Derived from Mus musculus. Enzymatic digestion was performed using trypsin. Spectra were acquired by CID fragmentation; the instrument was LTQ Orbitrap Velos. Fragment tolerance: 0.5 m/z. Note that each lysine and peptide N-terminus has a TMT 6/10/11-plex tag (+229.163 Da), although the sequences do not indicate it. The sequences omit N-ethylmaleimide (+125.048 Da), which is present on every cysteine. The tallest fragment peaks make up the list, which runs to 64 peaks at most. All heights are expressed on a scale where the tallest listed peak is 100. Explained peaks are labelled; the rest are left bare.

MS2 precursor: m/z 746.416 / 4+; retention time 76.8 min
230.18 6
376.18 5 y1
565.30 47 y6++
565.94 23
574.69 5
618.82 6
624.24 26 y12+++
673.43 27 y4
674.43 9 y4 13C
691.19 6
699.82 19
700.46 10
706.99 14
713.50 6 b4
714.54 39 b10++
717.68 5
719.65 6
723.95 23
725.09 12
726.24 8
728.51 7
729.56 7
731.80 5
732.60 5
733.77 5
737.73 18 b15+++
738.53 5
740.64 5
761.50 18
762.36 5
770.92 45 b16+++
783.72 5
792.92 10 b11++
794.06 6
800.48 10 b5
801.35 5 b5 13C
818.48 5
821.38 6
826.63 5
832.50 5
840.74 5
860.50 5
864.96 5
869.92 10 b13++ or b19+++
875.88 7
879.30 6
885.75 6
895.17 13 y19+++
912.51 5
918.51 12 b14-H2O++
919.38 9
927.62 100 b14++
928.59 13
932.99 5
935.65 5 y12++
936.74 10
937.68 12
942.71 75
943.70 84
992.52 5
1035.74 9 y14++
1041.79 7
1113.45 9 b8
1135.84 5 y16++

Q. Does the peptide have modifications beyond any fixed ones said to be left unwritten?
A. No, none to report.

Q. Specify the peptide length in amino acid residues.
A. 20 residues.

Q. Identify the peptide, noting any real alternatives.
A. ACALSIAESCRPGDKVPSIK 99%

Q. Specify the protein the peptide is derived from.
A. Succinate dehydrogenase [ubiquinone] flavoprotein subunit, mitochondrial (Sdha, Q8K2B3), residues 466 to 485.

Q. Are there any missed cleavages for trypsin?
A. Number missed: 1, directly after K15.